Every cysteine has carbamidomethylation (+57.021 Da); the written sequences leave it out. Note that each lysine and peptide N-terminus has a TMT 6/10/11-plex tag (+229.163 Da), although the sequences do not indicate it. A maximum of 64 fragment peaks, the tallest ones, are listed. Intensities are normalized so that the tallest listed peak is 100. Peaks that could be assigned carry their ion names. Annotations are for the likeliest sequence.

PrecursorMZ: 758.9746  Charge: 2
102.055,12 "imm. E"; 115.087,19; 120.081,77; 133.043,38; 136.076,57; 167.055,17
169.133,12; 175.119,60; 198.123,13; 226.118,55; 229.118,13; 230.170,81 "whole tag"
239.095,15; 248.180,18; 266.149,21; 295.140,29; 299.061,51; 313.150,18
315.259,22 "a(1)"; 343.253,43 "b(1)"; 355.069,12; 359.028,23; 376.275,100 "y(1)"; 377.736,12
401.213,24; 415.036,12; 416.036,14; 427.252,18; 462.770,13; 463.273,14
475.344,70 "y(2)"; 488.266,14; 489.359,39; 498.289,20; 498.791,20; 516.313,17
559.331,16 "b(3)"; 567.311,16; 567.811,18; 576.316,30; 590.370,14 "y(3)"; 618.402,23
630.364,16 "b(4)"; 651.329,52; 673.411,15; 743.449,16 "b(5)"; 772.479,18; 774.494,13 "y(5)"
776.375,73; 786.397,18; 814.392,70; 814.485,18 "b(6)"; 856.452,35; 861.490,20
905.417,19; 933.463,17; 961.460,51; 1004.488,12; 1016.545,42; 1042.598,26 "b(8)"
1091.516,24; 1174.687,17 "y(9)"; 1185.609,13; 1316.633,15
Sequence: ISEALALDVK
Certainty: very strong, 99%
Close rivals: n/a
Modifications: only the fixed ones
Explained intensity: 26%
Bond coverage: 8 of 9
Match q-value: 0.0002
Protein's organism: Oceanidesulfovibrio marinus
Looks chimeric with: GNSYYFPQSVEPMFPER (3+, m/z 759.70): 175.12 [y(1)], 401.21 [y(3)], 488.27 [b(3)], 651.33 [b(4)], 776.38 [y(6)], 814.39 [b(5)], 905.42 [y(7)], 961.46 [b(6)], 1004.49 [y(8)], 1091.52 [y(9)], 1316.63 [y(11)]

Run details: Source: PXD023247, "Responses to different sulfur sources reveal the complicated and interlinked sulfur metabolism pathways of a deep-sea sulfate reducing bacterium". organism=Oceanidesulfovibrio marinus. Proteins were proteolysed with trypsin. Measured on Q Exactive Plus (HCD).